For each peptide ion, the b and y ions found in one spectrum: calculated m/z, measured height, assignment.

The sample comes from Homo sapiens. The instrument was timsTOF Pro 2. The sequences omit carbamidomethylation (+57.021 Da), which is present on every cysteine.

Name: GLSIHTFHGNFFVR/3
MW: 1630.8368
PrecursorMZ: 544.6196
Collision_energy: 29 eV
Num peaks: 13
421.2558 88 y3
438.7274 66 y7++
475.7458 76 b9++
508.2878 100 b5
568.3242 65 y4
606.3015 57 b11++
631.3149 36 y10++
682.3671 54 y5
687.8569 95 y11++
731.3729 23 y12++
739.3886 66 y6
876.4475 61 y7
1124.5636 39 y9

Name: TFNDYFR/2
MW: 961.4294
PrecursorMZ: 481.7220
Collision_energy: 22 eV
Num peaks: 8
249.1234 29 b2
322.1874 21 y2
363.1663 23 b3
478.1932 20 b4
485.2507 16 y3
600.2776 29 y4
714.3206 100 y5
861.3890 19 y6

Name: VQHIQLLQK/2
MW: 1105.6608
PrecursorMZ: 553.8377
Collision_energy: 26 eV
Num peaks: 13
228.1343 58 b2
275.1714 54 y2
365.1932 47 b3
388.2554 49 y3
478.2773 36 b4
606.3358 45 b5
629.3981 38 y5
719.4199 37 b6
742.4822 30 y6
832.5040 35 b7
879.5411 100 y7
960.5625 9 b8
1007.5997 44 y8

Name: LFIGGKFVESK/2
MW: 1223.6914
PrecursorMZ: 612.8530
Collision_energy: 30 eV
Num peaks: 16
234.1448 20 y2
261.1598 66 b2
363.1874 18 y3
374.2438 34 b3
431.2653 13 b4
462.2558 17 y4
609.3243 25 y5
616.3817 21 b6
763.4501 19 b7
794.4407 18 y7
851.4622 100 y8
862.5186 12 b8
964.5462 45 y9
991.5612 40 b9
1078.5931 27 b10
1111.6146 44 y10

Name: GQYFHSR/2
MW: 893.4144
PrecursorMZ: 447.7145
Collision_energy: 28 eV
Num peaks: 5
262.1510 41 y2
349.1506 74 b3
399.2099 85 y3
546.2783 100 y4
709.3416 86 y5

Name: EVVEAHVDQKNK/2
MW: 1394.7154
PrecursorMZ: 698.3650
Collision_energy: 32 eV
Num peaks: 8
517.3093 100 y4
528.2664 94 b5
632.3362 91 y5
731.4046 59 y6
868.4636 89 y7
879.4207 63 b8
1007.4792 73 b9
1068.5432 48 y9